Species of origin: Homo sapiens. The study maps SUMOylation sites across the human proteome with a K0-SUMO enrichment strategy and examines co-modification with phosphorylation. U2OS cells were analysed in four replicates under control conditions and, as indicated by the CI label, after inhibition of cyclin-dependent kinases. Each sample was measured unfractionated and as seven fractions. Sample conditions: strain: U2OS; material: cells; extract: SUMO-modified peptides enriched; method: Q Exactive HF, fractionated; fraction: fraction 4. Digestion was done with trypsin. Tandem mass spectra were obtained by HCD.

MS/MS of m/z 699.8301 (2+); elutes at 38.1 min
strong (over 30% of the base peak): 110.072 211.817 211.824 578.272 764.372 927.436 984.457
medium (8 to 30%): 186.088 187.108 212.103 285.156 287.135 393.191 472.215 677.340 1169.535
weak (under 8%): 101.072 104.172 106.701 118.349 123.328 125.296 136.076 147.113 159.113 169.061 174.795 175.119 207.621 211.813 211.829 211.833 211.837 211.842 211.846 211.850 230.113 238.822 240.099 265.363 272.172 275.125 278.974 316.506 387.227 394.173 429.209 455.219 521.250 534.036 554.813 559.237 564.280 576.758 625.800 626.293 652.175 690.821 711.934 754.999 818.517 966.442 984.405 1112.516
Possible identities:
1. [Carbamyl]-SVGQGYSVGQSMR - 99%
Modified residues: carbamylation on the N-terminus | Calculated mass: 1397.6358 Da | Precursor mass error: +7.1 ppm | Source protein: Activity-dependent neuroprotector homeobox protein (ADNP, Q9H2P0) | Location: 336-348 | Neutral mass: 1397.646 Da
Interpreted peaks: {"y1 +R": 175.119, "y3 +SM": 393.191, "y4 +Q": 521.250, "y5 +G": 578.272, "y6 +V": 677.340, "y7 +S": 764.372, "y8 +Y": 927.436, "y9 +G": 984.457, "y10 +Q": 1112.516, "y11 +G": 1169.535, "b2 +[Carbamyl]-SV": 230.113, "b3 +G": 287.135, "b5 +QG": 472.215, "y8-H2O++": 455.219, "y9-H2O": 966.442, "y11-NH3++": 576.758, "y12-H2O++": 625.800, "y12-NH3++": 626.293, "b2-H2O": 212.103, "precursor-H2O++": 690.821, "int. SV-CO": 159.113, "int. GQ": 186.088, "int. SV": 187.108, "int. VGQ": 285.156, "imm Q": 101.072, "imm Y": 136.076}